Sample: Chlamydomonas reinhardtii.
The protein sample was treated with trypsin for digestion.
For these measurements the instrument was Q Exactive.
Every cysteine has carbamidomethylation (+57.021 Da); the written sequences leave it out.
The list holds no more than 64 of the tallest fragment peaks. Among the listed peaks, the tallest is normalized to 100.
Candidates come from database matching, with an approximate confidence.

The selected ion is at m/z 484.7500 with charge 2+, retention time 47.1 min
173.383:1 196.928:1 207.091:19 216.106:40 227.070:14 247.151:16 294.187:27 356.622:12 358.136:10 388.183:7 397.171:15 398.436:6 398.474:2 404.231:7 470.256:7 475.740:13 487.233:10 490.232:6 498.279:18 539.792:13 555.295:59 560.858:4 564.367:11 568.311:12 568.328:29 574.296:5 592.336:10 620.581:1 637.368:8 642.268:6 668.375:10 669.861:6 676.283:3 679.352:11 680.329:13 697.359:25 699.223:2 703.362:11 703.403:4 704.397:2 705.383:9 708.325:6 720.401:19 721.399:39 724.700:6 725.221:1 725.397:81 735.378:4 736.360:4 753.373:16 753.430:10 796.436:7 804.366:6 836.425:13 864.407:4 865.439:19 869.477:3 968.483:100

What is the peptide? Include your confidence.
1) NEGLGGFFK | 99%

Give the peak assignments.
294.187: y2
498.279: y4
555.295: y5
668.375: y6
725.397: y7
836.425: y8-H2O
227.070: b2-NH3
397.171: b4-NH3
804.366: b8-H2O
475.740: prec-H2O++
968.483: prec